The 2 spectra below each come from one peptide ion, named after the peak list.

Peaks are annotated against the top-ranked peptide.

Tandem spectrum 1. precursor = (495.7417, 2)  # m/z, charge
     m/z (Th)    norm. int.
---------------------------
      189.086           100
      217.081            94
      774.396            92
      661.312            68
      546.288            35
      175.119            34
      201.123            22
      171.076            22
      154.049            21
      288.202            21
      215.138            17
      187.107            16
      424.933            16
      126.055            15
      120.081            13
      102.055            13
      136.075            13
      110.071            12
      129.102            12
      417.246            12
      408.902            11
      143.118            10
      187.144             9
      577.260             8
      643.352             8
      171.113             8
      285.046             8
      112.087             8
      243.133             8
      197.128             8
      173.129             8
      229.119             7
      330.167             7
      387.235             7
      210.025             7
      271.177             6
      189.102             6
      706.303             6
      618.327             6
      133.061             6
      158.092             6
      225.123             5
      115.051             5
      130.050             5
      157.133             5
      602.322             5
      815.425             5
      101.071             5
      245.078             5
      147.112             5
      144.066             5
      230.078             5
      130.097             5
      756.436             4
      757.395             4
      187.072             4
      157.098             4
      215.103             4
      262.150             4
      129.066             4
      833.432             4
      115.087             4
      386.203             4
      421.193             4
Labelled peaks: y1 175.12, y2 288.20, y3 417.25, y4 546.29, y5 661.31, y6 774.40, b2 217.08, b3 330.17, y1-NH3 158.09, y2-NH3 271.18, a2 189.09, int. LD-CO 201.12, int. EL-CO 215.14, int. EL-H2O 225.12, int. LD 229.12, int. EL 243.13, int. DE 245.08, Imm-E 102.06, Imm-R-NH3 112.09
ID: SELDEELR
How sure: confident, 99%
Error: +2.3 ppm
Intensity explained: 61%
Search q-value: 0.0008
Residues the ladder does not order: S1-E2

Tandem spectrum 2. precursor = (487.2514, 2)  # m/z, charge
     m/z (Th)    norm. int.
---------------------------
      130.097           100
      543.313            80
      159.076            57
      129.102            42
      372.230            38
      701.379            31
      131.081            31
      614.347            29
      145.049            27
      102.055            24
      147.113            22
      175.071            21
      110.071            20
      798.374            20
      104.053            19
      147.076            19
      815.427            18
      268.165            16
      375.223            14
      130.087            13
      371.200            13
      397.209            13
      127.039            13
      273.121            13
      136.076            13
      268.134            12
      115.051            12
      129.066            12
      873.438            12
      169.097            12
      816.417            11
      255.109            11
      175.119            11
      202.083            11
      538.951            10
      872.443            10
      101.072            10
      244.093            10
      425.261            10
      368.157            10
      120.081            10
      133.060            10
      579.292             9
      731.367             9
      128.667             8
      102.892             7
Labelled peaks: y1 147.11, y3 375.22, y5 543.31, y6 614.35, y7 701.38, y8 815.43, y9 872.44, b2 159.08, b3 273.12, y1-H2O 129.10, y1-NH3 130.09, b3-H2O 255.11, a2 131.08, int. PAV 268.17, int. PAVE 397.21, Imm-E 102.06, y8 M+1 816.42
ID: TGNSAPAVEK
How sure: confident, 99%
Error: +0.6 ppm
Intensity explained: 47%
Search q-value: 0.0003
Residues the ladder does not order: P6-A7, V8-E9

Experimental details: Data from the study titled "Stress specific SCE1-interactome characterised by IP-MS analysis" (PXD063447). The sample originates from Arabidopsis thaliana. Sample conditions: material: root culture anti-GFP immunoprecipitate; genotype: pMDS1-SHR (GFP negative control line). Protease: trypsin. Run on Q Exactive.